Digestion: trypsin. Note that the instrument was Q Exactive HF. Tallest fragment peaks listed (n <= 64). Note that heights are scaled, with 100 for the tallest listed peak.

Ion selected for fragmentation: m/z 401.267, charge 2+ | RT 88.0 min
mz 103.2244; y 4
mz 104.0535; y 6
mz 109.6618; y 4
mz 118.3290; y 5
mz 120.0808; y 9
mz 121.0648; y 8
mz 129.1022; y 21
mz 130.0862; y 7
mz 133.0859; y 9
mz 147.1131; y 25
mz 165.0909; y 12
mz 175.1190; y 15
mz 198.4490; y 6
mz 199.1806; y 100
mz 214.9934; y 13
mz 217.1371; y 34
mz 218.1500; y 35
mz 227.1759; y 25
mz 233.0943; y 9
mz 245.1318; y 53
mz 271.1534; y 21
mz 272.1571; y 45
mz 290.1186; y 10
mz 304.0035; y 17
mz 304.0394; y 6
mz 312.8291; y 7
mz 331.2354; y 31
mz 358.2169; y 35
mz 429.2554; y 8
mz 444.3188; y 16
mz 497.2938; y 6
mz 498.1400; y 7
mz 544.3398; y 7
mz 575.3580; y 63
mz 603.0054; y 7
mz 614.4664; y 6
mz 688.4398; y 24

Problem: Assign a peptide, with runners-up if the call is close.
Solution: LIMLLAK - 99%

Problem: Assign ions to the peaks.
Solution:
- 147.1131: y1
- 218.1500: y2
- 331.2354: y3
- 444.3188: y4
- 575.3580: y5
- 688.4398: y6
- 227.1759: b2
- 358.2169: b3
- 129.1022: y1-H2O
- 130.0862: y1-NH3
- 199.1806: a2
- 217.1371: int IM-CO
- 245.1318: int IM
- 429.2554: int MLLA
- 104.0535: immonium M

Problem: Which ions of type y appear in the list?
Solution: y1, y2, y3, y4, y5 and y6.